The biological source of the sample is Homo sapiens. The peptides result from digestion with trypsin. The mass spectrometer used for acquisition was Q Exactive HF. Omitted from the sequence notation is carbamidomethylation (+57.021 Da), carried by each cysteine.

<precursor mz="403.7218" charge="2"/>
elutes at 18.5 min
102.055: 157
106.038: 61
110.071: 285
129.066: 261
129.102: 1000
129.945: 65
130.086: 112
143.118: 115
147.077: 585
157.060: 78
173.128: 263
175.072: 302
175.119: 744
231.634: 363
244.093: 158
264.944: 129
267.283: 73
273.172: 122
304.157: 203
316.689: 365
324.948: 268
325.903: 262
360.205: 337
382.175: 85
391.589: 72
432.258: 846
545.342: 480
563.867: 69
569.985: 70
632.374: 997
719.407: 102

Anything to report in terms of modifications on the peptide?
No, nothing to report.

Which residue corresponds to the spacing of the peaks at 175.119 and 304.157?
Peak-to-peak difference 129.038; matches glutamate (E), residue mass 129.043.

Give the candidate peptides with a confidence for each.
{"SSSLKER": "firm, 99%"}

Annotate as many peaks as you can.
mz,ion
175.119,y1
304.157,y2
432.258,y3
545.342,y4
273.172,y4^2
632.374,y5
316.689,y5^2
719.407,y6
360.205,y6^2
175.072,b2
157.060,b2-18
244.093,b3-18
147.077,a2
102.055,imm(E)

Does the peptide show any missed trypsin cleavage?
Yes; the enzyme missed 1, after K5.

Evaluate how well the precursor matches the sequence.
The error is -0.4 ppm relative to the theoretical m/z of 403.7220.